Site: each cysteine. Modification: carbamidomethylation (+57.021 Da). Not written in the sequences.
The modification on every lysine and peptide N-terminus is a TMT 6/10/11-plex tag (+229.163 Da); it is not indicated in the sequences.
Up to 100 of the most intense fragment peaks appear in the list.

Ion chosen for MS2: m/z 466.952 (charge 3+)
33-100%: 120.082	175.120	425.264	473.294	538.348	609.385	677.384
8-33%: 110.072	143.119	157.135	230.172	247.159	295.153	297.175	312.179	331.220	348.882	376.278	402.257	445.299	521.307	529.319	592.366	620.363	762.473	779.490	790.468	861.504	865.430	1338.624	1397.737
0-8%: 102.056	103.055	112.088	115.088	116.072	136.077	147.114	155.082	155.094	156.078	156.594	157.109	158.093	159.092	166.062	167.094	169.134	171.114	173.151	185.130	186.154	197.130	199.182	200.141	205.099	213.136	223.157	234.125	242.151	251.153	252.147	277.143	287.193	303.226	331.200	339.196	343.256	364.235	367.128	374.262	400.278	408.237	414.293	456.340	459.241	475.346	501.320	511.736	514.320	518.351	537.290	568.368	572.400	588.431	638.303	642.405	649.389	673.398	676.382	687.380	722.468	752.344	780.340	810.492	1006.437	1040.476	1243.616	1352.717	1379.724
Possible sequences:
1) TAAFGLALLHR (99%)
Modifications: only the fixed ones
Elemental formula: C62[13C]4H108N17[15N]O15
Calculated mass: 1397.8346 Da
Intensity explained: 73%
Cleavages seen: 10 of 10
From protein: ATP-dependent RNA helicase (dbpA, Q0KFL0)
Protein positions: 63-73
Neutral mass: 1397.834 Da
Ion assignments: 110.072 (imm H); 112.088 (imm R-NH3); 120.082 (imm F); 143.119 (internal GL-CO); 156.594 (y2++); 157.109 (y1-H2O); 157.135 (internal LA-CO); 158.093 (y1-NH3); 171.114 (internal GL); 175.120 (y1); 185.130 (internal LA); 205.099 (internal FG); 213.136 (y3++); 223.157 (internal LH-CO); 230.172 (tag ion); 242.151 (internal GLA); 251.153 (internal LH); 295.153 (y2-NH3); 303.226 (a1); 312.179 (y2); 331.220 (b1); 364.235 (internal LLH); 374.262 (a2); 402.257 (b2); 408.237 (y3-NH3); 425.264 (y3); 445.299 (a3); 473.294 (b3); 538.348 (y4); 592.366 (a4); 609.385 (y5); 620.363 (b4); 649.389 (a5); 677.384 (b5); 722.468 (y6); 762.473 (y7-NH3); 779.490 (y7); 790.468 (b6); 861.504 (b7)

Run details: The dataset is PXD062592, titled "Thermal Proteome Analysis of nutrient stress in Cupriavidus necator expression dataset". Taxonomy: Cupriavidus necator H16. Conditions of this sample: strain: H16; material: cells. Digestion of the proteins employed trypsin. The instrument used was Q Exactive. Processing: isotope clusters collapsed and converted to charge 1; other peaks left as measured.